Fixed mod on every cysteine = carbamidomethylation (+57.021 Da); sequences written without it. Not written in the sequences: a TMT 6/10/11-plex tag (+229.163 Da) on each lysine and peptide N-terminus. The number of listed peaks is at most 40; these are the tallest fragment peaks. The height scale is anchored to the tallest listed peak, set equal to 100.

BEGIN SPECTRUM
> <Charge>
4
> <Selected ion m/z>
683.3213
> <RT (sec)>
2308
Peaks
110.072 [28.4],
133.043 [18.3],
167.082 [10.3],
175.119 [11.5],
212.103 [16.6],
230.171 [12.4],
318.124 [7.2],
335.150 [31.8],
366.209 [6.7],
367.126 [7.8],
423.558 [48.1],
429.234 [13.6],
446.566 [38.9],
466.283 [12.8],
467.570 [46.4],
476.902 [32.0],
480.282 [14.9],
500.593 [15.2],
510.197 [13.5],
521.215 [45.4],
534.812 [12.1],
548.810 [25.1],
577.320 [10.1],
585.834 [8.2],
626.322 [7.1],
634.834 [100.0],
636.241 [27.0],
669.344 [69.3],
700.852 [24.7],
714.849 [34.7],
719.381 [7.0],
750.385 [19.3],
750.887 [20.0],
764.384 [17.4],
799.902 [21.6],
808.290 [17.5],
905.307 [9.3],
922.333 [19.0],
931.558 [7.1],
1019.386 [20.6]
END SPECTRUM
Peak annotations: {"175.119": "y1 +R", "335.150": "y2 +C", "521.215": "y4 +GE", "636.241": "y5 +D", "808.290": "y7 +GD", "922.333": "y8 +N", "1019.386": "y9 +P", "510.197": "y9++", "480.282": "b6++", "548.810": "b7++ +H", "366.209": "b7+++", "577.320": "b8++ +G", "634.834": "b9++ +D", "423.558": "b9+++", "714.849": "b10++ +C", "476.902": "b10+++", "764.384": "b11++ +V", "799.902": "b12++ +A", "318.124": "y2-NH3", "905.307": "y8-NH3", "626.322": "b9-NH3++", "212.103": "int(PN)", "110.072": "imm(H)", "133.043": "imm(C(cam))", "230.171": "cleaved tag"}
Best match: ERFPSLHGDCVALPNGDDGECR [almost certain]
Modifications: only the fixed ones; Molecular formula: C110[13C]4H177N34[15N]O39S2; Error: +2.6 ppm; Share of listed intensity explained: 66%; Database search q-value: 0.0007; Precursor neutral mass: 2729.256 Da

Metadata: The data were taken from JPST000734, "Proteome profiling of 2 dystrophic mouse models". The biological source of the sample is Mus musculus. The digesting enzyme was trypsin. For these measurements the instrument was Q Exactive and fragmentation was done by HCD.